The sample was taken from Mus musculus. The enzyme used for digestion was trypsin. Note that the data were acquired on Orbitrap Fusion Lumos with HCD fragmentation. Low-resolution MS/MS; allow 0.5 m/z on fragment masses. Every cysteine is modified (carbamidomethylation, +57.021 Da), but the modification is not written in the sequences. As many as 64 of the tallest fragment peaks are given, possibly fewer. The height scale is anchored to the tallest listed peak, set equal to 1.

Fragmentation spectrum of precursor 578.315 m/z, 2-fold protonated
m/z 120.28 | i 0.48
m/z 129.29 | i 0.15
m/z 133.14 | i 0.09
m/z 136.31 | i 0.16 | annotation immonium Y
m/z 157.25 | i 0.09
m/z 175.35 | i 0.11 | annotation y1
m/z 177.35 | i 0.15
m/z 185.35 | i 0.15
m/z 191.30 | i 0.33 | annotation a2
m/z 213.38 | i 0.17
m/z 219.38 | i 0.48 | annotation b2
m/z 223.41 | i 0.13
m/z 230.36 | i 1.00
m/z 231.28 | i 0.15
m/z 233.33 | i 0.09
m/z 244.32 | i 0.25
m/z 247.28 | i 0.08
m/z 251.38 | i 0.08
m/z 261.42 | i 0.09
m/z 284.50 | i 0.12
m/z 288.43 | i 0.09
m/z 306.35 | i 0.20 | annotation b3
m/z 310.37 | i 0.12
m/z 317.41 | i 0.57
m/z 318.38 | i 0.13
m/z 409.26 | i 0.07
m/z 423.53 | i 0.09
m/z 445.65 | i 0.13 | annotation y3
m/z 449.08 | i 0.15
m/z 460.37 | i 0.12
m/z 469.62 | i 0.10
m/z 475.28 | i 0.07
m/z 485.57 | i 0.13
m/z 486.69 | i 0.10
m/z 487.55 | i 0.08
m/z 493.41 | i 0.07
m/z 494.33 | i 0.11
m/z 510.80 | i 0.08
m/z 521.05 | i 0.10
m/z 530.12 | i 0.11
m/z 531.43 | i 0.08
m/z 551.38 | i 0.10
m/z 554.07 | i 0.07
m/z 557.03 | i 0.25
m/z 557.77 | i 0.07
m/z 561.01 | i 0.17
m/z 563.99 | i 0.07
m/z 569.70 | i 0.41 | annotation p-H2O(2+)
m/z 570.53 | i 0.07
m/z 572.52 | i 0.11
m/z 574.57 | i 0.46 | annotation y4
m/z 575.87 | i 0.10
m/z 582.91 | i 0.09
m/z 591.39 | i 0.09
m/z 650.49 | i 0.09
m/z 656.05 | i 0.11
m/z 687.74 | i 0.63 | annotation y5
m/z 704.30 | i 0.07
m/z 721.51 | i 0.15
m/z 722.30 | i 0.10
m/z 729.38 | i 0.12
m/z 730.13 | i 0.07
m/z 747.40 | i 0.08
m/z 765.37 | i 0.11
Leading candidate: FASYIEK[+43.0058]VR, probable
Calculated mass: 1154.6084 Da | Intensity explained: 27% | Bonds covered: 6 of 8 | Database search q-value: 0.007 | Taxon: Mus musculus